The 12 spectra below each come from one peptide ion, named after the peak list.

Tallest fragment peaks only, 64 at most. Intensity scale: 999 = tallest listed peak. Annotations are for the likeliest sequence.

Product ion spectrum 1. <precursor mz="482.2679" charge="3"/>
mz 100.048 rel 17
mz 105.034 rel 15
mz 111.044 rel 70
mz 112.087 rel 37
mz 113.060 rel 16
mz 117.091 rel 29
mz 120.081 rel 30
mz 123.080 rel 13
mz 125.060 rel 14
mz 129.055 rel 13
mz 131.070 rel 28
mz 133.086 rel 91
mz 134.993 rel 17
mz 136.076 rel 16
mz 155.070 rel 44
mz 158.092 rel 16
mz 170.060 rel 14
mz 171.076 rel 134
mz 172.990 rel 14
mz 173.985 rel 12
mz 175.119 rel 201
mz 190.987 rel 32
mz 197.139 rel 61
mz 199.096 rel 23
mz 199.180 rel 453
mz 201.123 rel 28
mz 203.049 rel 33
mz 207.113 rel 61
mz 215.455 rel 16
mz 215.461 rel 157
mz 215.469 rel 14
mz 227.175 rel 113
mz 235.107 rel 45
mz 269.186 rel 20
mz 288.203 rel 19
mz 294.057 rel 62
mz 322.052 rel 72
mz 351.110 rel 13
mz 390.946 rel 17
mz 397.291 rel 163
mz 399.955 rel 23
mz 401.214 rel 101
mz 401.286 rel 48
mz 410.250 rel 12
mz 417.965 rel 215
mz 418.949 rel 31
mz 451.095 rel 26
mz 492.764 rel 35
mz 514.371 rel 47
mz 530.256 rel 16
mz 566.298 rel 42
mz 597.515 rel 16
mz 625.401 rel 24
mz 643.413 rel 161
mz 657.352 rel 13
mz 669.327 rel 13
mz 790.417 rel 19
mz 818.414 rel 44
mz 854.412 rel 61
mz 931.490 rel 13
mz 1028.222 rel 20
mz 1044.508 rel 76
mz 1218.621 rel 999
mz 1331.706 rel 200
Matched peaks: 175.119 (y1+), 401.214 (y3+), 530.256 (y4+), 492.764 (y8++), 566.298 (y9++), 1218.621 (y10+), 1331.706 (y11+), 227.175 (b2+), 158.092 (y1-NH3+), 669.327 (y5-NH3+), 854.412 (y7-NH3+), 657.352 (y11-H2O++), 199.180 (a2+), 201.123 (int(LS)), 207.113 (int(SF-CO)), 235.107 (int(SF)), 112.087 (immonium R-NH3), 120.081 (immonium F)
Candidates, best first:
1. LLSFINAREPER, near certain, 99%
Error: -1.1 ppm; Share of listed intensity explained: 55%; Protein match: Small ribosomal subunit protein uS15 (rpsO, P72866); Protein positions: 66-77; Taxon: Synechocystis sp.; Neutral mass: 1443.782 Da; Order not shown by the fragments: I5-R8, P10-E11

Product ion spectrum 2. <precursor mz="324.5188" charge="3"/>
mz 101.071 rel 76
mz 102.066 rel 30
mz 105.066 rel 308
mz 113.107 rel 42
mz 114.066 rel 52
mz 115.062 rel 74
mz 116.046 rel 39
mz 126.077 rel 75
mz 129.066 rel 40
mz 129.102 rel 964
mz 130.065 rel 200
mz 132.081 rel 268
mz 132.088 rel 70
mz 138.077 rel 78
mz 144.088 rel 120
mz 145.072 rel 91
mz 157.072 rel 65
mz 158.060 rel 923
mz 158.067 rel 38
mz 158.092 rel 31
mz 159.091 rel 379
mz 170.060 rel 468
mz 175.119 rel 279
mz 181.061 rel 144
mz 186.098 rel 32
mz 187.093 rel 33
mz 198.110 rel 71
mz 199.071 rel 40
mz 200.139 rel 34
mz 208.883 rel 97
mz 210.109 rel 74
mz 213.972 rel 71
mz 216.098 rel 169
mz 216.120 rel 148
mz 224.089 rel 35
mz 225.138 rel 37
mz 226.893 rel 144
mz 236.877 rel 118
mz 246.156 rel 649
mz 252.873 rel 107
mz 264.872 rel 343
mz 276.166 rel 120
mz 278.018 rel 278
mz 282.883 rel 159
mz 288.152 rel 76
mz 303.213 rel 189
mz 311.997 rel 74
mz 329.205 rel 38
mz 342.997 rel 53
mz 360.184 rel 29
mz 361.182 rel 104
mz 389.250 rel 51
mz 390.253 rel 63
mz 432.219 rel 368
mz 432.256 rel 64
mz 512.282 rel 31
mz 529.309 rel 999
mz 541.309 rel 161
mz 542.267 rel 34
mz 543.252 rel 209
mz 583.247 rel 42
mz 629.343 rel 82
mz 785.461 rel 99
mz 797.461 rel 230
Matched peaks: 175.119 (y1+), 303.213 (y2+), 432.256 (y3+), 529.309 (y4+), 329.205 (y5++), 785.461 (y7+), 158.092 (y1-NH3+), 512.282 (y4-NH3+), 159.091 (immonium W)
Candidates, best first:
1. WGAKPEKR, near certain, 99%
Error: -0.3 ppm; Share of listed intensity explained: 20%; Protein match: Large ribosomal subunit protein uL4 (rplD, P73319); Protein positions: 146-153; Taxon: Synechocystis sp.; Neutral mass: 970.535 Da; Order not shown by the fragments: G2-A3

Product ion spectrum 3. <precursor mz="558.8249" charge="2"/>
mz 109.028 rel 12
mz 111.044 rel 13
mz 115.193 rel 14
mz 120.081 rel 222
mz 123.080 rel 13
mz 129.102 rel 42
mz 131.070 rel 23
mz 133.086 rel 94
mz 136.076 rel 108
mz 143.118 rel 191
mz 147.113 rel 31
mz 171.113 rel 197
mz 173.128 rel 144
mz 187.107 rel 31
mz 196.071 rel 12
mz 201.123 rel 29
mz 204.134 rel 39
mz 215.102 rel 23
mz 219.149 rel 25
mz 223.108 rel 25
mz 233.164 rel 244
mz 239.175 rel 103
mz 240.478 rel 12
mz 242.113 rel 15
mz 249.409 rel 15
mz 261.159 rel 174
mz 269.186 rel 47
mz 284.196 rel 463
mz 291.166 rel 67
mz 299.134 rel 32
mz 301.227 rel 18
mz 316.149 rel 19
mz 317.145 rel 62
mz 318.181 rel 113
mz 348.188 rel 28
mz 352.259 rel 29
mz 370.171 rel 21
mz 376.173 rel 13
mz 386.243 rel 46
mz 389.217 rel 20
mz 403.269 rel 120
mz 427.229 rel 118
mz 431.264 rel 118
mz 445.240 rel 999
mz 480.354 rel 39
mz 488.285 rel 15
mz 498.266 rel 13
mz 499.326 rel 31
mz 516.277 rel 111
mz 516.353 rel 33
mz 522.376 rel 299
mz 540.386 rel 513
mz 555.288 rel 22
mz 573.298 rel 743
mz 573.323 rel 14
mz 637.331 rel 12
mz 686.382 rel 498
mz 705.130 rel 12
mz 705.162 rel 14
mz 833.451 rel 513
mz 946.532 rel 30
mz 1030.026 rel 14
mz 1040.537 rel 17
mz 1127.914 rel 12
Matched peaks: 147.113 (y1+), 204.134 (y2+), 291.166 (y3+), 348.188 (y4+), 445.240 (y5+), 516.277 (y6+), 573.298 (y7+), 686.382 (y8+), 833.451 (y9+), 946.532 (y10+), 171.113 (b2+), 284.196 (b3+), 431.264 (b4+), 129.102 (y1-H2O+), 187.107 (y2-NH3+), 427.229 (y5-H2O+), 498.266 (y6-H2O+), 555.288 (y7-H2O+), 143.118 (a2+), 403.269 (a4+), 233.164 (int(IF-CO)), 242.113 (int(PGS)), 261.159 (int(IF)), 299.134 (int(PGSG)), 318.181 (int(FLG)), 389.217 (int(FLGA)), 120.081 (immonium F)
Candidates, best first:
1. GLIFLGAPGSGK, near certain, 99%
Error: +1.2 ppm; Share of listed intensity explained: 73%; Protein match: Adenylate kinase 1 (adk1, P73302); Protein positions: 6-17; Taxon: Synechocystis sp.; Neutral mass: 1115.635 Da; Order not shown by the fragments: G1-L2

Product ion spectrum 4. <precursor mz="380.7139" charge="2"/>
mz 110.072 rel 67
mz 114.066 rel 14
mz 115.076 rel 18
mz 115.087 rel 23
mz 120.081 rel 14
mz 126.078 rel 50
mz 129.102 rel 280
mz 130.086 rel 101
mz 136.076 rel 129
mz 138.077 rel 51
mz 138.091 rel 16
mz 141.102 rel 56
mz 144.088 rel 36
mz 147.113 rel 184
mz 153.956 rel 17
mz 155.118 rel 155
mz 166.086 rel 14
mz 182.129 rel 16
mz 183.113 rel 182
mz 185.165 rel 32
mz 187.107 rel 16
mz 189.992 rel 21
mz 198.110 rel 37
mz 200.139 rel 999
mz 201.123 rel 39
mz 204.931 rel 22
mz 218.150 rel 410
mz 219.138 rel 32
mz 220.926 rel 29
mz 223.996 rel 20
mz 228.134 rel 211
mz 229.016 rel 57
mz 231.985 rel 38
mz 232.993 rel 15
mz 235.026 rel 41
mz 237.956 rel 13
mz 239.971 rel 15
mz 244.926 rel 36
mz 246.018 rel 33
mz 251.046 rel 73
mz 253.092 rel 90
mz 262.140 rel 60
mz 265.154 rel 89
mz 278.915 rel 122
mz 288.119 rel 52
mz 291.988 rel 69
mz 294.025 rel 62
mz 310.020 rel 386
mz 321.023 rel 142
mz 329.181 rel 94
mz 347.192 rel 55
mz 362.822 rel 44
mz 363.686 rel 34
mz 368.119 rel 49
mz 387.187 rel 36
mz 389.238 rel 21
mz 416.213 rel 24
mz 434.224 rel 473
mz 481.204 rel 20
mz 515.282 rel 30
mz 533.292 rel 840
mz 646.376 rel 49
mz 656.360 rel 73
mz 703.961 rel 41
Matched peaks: 147.113 (y1+), 218.150 (y2+), 347.192 (y3+), 434.224 (y4+), 533.292 (y5+), 646.376 (y6+), 228.134 (b2+), 129.102 (y1-H2O+), 130.086 (y1-NH3+), 201.123 (y2-NH3+), 329.181 (y3-H2O+), 416.213 (y4-H2O+), 515.282 (y5-H2O+), 200.139 (a2+), 187.107 (int(VS)), 288.119 (int(SEA)), 387.187 (int(VSEA))
Candidates, best first:
1. NLVSEAK, near certain, 99%
Error: +0.8 ppm; Share of listed intensity explained: 59%; Protein match: Sll1830 protein (sll1830, P73120); Protein positions: 41-47; Taxon: Synechocystis sp.; Neutral mass: 759.413 Da; Order not shown by the fragments: none

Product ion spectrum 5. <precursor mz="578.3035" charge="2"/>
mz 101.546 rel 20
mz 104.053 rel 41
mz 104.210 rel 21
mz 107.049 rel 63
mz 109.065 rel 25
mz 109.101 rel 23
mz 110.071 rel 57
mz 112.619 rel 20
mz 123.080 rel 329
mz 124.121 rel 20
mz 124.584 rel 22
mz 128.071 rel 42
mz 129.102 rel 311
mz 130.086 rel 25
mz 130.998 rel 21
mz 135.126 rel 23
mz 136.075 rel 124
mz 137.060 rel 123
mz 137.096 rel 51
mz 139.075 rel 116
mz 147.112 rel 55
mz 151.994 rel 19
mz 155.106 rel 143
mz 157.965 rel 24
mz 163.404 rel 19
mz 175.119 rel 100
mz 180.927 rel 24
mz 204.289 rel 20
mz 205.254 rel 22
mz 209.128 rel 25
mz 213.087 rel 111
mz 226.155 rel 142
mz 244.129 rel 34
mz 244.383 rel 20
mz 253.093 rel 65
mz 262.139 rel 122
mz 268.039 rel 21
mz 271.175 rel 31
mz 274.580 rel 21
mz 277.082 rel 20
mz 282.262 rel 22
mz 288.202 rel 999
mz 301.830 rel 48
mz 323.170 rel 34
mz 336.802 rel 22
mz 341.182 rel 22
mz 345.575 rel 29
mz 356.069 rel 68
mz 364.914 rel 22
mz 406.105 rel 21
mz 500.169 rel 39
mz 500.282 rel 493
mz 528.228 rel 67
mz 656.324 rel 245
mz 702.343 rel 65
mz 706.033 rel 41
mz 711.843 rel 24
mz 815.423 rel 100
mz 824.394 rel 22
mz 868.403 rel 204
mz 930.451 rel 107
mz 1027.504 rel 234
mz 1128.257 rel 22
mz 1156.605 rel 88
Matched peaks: 175.119 (y1+), 288.202 (y2+), 500.282 (y4+), 702.343 (y6+), 815.423 (y7+), 930.451 (y8+), 1027.504 (y9+), 226.155 (b2+), 341.182 (b3+), 656.324 (b6+), 868.403 (b8+), 271.175 (y2-NH3+), 209.128 (b2-NH3+), 323.170 (b3-H2O+), 213.087 (int(PD)), 528.228 (int(PDLSD))
Candidates, best first:
1. KPDLSDPDLR, near certain, 99%
Error: -0.6 ppm; Share of listed intensity explained: 54%; Protein match: Cytochrome b6-f complex subunit 4 (petD, P27589); Protein positions: 6-15; Taxon: Synechocystis sp.; Neutral mass: 1154.592 Da; Order not shown by the fragments: S5-D6, P7-D8

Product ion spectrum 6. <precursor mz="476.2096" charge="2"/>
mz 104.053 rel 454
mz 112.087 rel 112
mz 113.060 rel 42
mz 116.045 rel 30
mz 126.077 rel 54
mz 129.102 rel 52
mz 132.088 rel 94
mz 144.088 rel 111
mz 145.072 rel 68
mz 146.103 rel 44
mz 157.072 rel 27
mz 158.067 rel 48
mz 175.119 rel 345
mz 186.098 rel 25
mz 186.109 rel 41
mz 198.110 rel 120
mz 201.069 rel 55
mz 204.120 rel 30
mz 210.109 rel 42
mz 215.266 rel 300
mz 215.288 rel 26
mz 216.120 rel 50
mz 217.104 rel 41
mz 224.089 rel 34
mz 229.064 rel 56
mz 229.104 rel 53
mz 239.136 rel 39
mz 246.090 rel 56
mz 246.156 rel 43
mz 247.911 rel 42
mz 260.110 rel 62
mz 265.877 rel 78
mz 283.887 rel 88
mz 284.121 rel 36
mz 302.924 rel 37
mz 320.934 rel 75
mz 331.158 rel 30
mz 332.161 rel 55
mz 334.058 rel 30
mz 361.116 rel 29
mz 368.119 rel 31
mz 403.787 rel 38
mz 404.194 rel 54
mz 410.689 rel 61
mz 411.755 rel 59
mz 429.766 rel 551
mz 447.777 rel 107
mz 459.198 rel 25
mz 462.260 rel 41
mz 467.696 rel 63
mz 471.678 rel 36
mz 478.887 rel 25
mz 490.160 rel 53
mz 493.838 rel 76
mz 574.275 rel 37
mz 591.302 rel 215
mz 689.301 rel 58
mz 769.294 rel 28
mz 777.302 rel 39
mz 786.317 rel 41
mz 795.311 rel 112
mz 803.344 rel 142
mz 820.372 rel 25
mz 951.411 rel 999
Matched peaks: 175.119 (y1+), 462.260 (y3+), 591.302 (y4+), 820.372 (y6+), 410.689 (y6++), 246.090 (b2+), 361.116 (b3+), 490.160 (b4+), 777.302 (b6+), 574.275 (y4-NH3+), 689.301 (y5-NH3+), 803.344 (y6-NH3+), 229.064 (b2-NH3+), 467.696 (p-NH3++), 951.411 (p+), 104.053 (immonium M), 112.087 (immonium R-NH3)
Candidates, best first:
1. MNDEMRR, near certain, 99%
Error: -1.7 ppm; Share of listed intensity explained: 47%; Protein match: Phycobilisome 8.9 kDa linker polypeptide, phycocyanin-associated, rod (cpcD, P73202); Protein positions: 55-61; Taxon: Synechocystis sp.; Neutral mass: 950.405 Da; Order not shown by the fragments: M5-R6

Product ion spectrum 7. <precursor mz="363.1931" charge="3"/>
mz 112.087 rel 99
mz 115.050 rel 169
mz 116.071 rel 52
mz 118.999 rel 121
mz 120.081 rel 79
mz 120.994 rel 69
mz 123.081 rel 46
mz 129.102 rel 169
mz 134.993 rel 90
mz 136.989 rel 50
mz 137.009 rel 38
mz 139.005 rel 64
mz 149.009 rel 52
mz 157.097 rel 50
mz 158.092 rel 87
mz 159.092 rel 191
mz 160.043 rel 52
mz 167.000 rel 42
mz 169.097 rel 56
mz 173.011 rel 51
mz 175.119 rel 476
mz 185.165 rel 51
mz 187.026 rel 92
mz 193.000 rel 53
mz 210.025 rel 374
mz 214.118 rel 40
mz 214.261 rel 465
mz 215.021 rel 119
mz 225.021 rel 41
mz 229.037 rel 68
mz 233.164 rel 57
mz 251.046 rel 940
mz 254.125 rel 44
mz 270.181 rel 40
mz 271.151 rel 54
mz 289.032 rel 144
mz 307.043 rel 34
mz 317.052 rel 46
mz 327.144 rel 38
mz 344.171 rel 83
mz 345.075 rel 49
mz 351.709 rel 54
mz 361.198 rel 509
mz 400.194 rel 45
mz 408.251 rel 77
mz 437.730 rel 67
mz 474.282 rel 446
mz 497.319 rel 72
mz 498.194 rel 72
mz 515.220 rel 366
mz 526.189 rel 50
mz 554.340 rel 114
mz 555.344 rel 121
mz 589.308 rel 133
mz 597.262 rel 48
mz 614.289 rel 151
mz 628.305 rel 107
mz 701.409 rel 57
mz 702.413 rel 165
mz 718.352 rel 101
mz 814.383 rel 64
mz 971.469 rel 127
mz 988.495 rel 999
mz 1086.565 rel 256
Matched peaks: 175.119 (y1+), 361.198 (y2+), 474.282 (y3+), 589.308 (y4+), 718.352 (y5+), 437.730 (y6++), 988.495 (y7+), 214.118 (b2+), 614.289 (b5+), 158.092 (y1-NH3+), 344.171 (y2-NH3+), 971.469 (y7-NH3+), 597.262 (b5-NH3+), 400.194 (int(NRE)), 515.220 (int(NRED)), 112.087 (immonium R-NH3), 159.092 (immonium W)
Candidates, best first:
1. VNREDLWR, near certain, 99%
Error: +0.4 ppm; Share of listed intensity explained: 43%; Neutral mass: 1086.557 Da; Order not shown by the fragments: none

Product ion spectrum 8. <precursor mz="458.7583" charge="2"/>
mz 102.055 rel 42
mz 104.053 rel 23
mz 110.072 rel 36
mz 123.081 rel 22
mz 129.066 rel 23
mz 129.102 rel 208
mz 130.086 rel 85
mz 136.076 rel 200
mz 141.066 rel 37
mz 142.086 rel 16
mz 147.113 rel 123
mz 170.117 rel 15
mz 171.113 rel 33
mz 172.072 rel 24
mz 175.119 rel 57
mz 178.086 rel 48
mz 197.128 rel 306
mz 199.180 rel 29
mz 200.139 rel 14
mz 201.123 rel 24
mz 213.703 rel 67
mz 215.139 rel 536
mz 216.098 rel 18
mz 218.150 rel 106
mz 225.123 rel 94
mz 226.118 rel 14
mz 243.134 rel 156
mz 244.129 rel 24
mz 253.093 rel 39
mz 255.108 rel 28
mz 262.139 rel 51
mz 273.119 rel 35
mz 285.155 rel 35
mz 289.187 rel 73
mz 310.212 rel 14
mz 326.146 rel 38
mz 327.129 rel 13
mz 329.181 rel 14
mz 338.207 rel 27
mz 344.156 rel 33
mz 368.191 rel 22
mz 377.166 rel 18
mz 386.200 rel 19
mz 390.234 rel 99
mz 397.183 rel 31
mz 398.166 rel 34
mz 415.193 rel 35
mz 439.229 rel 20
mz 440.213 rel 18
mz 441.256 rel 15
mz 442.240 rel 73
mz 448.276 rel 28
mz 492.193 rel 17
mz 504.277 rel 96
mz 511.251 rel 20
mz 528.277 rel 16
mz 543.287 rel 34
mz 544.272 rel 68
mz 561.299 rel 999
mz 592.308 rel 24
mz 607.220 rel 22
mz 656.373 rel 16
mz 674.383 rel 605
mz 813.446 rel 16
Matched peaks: 147.113 (y1+), 218.150 (y2+), 289.187 (y3+), 390.234 (y4+), 504.277 (y5+), 561.299 (y6+), 674.383 (y7+), 243.134 (b2+), 129.102 (y1-H2O+), 130.086 (y1-NH3+), 200.139 (y2-H2O+), 201.123 (y2-NH3+), 244.129 (y5-NH3++), 543.287 (y6-H2O+), 544.272 (y6-NH3+), 656.373 (y7-H2O+), 329.181 (y7-NH3++), 225.123 (b2-H2O+), 338.207 (b3-H2O+), 102.055 (a1+), 215.139 (a2+), 171.113 (int(LG)), 172.072 (int(GN)), 216.098 (int(NT)), 255.108 (int(GNT-H2O)), 273.119 (int(GNT)), 285.155 (int(LGN)), 344.156 (int(GNTA))
Candidates, best first:
1. ELLGNTAAK, near certain, 99%
Error: -0.5 ppm; Share of listed intensity explained: 71%; Protein match: Large ribosomal subunit protein uL6 (rplF, P73306); Protein positions: 139-147; Taxon: Synechocystis sp.; Neutral mass: 915.502 Da; Order not shown by the fragments: E1-L2

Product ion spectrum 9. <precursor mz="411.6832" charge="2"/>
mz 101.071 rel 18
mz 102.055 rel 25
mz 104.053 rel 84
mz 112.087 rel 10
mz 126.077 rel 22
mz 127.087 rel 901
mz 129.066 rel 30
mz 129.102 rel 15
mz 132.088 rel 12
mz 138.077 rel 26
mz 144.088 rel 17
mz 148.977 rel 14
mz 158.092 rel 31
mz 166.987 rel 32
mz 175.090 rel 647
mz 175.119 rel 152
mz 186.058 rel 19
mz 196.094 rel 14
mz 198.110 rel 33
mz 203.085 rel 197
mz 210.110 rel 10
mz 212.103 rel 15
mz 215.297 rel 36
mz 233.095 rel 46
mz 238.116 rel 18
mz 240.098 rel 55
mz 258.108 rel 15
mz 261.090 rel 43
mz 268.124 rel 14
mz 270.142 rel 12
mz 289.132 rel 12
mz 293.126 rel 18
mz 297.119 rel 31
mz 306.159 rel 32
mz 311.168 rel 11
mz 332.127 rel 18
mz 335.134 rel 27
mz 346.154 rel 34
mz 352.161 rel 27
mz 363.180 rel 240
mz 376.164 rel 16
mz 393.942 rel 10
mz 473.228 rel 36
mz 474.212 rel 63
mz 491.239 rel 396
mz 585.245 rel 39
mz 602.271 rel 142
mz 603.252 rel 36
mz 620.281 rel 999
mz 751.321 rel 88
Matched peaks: 175.119 (y1+), 306.159 (y2+), 363.180 (y3+), 491.239 (y4+), 620.281 (y5+), 751.321 (y6+), 376.164 (y6++), 203.085 (b2+), 332.127 (b3+), 158.092 (y1-NH3+), 289.132 (y2-NH3+), 346.154 (y3-NH3+), 473.228 (y4-H2O+), 474.212 (y4-NH3+), 602.271 (y5-H2O+), 603.252 (y5-NH3+), 175.090 (a2+), 233.095 (int(ME-CO)), 240.098 (int(EQ-H2O)), 258.108 (int(EQ)), 261.090 (int(ME)), 101.071 (immonium Q), 102.055 (immonium E), 104.053 (immonium M), 112.087 (immonium R-NH3)
Candidates, best first:
1. AMEQGMR, near certain, 99%
Error: -0.7 ppm; Share of listed intensity explained: 71%; Protein match: Small ribosomal subunit protein uS11 (rpsK, P73298); Protein positions: 75-81; Taxon: Synechocystis sp.; Neutral mass: 821.352 Da; Order not shown by the fragments: none

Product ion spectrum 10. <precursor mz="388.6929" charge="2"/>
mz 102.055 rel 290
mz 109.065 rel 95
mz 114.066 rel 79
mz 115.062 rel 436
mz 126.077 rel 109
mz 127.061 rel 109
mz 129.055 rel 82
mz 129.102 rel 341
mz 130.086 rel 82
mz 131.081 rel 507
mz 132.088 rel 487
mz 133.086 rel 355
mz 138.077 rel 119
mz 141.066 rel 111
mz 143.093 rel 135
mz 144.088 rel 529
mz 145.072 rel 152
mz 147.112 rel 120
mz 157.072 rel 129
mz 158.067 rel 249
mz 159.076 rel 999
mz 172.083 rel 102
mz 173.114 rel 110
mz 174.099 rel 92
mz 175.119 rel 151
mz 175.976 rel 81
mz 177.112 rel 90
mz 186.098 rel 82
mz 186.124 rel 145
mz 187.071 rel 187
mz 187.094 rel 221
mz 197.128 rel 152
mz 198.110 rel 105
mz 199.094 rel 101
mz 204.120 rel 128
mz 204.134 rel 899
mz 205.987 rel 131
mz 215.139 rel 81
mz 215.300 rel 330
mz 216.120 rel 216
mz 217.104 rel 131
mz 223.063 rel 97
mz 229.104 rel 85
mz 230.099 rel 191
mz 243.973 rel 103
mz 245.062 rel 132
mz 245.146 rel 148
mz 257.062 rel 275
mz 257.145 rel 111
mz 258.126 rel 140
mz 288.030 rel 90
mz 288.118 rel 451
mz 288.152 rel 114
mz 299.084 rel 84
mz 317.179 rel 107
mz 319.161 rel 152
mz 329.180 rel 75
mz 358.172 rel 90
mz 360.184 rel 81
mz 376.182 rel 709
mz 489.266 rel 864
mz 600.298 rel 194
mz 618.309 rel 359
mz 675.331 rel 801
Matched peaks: 147.112 (y1+), 204.134 (y2+), 319.161 (y3+), 376.182 (y4+), 489.266 (y5+), 618.309 (y6+), 675.331 (y7+), 159.076 (b2+), 288.118 (b3+), 129.102 (y1-H2O+), 130.086 (y1-NH3+), 186.124 (y2-H2O+), 358.172 (y4-H2O+), 600.298 (y6-H2O+), 141.066 (b2-H2O+), 131.081 (a2+), 187.071 (int(GE)), 102.055 (immonium E)
Candidates, best first:
1. TGEIGDGK, near certain, 99%
Error: +0.1 ppm; Share of listed intensity explained: 50%; Protein match: Nitrogen regulatory protein P-II (glnB, Q55247); Protein positions: 83-90; Taxon: Synechocystis sp.; Neutral mass: 775.371 Da; Order not shown by the fragments: none

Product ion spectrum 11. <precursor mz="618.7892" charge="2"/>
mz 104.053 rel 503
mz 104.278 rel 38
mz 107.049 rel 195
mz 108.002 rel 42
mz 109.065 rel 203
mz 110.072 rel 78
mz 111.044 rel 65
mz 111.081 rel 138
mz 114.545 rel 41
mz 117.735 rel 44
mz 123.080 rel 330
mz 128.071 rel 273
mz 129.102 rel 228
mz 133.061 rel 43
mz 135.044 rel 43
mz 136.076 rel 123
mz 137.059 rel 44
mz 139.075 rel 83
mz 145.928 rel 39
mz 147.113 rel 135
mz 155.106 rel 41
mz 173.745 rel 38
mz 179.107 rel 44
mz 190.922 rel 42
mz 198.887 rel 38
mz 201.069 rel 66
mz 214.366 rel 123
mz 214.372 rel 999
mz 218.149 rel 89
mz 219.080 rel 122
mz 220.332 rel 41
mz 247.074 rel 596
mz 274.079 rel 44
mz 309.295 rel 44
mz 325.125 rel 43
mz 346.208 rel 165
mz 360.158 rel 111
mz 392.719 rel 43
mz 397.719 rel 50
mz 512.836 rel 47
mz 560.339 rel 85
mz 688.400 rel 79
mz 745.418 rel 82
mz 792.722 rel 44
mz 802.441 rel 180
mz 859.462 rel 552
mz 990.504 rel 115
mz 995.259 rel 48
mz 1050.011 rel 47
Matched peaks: 147.113 (y1+), 218.149 (y2+), 346.208 (y4+), 560.339 (y6+), 688.400 (y8+), 745.418 (y9+), 802.441 (y10+), 859.462 (y11+), 990.504 (y12+), 247.074 (b2+), 129.102 (y1-H2O+), 392.719 (y10-H2O++), 219.080 (a2+), 104.053 (immonium M)
Candidates, best first:
1. MDMGGGGATLGAAK, near certain, 99%
Error: +0.0 ppm; Share of listed intensity explained: 44%; Protein match: Probable cytosol aminopeptidase (pepA, P73971); Protein positions: 282-295; Taxon: Synechocystis sp.; Neutral mass: 1235.564 Da; Order not shown by the fragments: M1-D2, G7-A8, T9-L10, G11-A12

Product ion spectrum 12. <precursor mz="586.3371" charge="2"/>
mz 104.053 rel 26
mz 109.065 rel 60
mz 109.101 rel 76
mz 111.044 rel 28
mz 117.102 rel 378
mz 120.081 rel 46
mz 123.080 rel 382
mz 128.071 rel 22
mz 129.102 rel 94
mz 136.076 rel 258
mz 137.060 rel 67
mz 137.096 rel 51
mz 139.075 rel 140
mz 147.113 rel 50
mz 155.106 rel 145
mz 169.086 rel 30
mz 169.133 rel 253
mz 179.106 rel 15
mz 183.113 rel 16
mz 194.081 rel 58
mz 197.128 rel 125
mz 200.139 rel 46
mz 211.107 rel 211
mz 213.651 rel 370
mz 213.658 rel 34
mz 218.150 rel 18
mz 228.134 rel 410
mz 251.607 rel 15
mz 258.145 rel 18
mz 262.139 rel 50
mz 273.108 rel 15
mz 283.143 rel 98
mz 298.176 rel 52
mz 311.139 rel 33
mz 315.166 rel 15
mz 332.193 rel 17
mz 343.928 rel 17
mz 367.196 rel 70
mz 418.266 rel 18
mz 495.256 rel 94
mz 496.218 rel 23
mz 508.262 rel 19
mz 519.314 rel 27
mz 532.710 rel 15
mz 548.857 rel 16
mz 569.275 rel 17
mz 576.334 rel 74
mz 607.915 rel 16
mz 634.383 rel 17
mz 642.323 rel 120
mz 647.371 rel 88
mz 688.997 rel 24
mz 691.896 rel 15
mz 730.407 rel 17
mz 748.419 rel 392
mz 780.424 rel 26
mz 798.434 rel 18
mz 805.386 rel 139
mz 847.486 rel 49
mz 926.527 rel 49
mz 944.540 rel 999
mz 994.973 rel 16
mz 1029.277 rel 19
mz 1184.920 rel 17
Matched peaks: 147.113 (y1+), 418.266 (y4+), 519.314 (y5+), 576.334 (y6+), 647.371 (y7+), 748.419 (y8+), 847.486 (y9+), 944.540 (y10+), 228.134 (b2+), 129.102 (y1-H2O+), 730.407 (y8-H2O+), 926.527 (y10-H2O+), 211.107 (b2-NH3+), 200.139 (a2+), 298.176 (int(PVT))
Candidates, best first:
1. VQPVTAGTGTLK, near certain, 99%
Error: -1.0 ppm; Share of listed intensity explained: 42%; Protein match: Tryptophan synthase beta chain (trpB, Q59992); Protein positions: 174-185; Taxon: Synechocystis sp.; Neutral mass: 1170.660 Da; Order not shown by the fragments: V1-Q2, G9-L11

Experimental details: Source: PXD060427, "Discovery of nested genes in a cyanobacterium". Sample species: Synechocystis sp. PCC 6803. Proteins were subjected to digestion with trypsin. Recorded on Q Exactive HF. The software merged each recognised isotope cluster into one peak at charge 1.